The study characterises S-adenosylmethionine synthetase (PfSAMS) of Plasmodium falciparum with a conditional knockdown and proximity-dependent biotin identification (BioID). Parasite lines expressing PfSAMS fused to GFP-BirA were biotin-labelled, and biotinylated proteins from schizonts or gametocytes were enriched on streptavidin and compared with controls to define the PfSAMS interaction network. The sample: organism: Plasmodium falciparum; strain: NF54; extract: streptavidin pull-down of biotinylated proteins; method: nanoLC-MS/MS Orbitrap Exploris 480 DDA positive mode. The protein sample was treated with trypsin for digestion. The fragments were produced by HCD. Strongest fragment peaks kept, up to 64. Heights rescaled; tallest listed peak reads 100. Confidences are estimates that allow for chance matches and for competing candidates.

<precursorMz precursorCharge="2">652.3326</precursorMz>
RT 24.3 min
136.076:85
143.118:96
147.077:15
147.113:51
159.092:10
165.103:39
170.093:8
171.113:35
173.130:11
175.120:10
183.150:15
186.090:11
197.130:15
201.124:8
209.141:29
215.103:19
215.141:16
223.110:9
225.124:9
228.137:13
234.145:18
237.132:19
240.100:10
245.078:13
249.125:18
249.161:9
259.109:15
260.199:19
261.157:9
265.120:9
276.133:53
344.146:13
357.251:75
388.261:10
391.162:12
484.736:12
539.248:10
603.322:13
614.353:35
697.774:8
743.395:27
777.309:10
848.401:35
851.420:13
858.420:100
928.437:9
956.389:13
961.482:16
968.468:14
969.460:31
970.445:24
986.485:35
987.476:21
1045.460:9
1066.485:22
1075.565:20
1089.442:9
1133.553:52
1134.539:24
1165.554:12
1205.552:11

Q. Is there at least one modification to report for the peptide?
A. Modifications to report: none.

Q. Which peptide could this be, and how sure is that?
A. AVFQDEGAEPLK (0.99)

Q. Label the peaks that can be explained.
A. 143.118 = a2+, 147.113 = y1+, 171.113 = b2+, 245.078 = internal DE, 260.199 = y2+, 276.133 = internal FQ, 357.251 = y3+, 391.162 = internal FQD, 484.736 = y9-H2O++, 614.353 = y6+, 743.395 = y7+, 858.420 = y8+, 968.468 = y9-H2O+, 969.460 = y9-NH3+, 986.485 = y9+, 1133.553 = y10+

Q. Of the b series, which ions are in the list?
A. b2.

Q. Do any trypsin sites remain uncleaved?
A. It has none.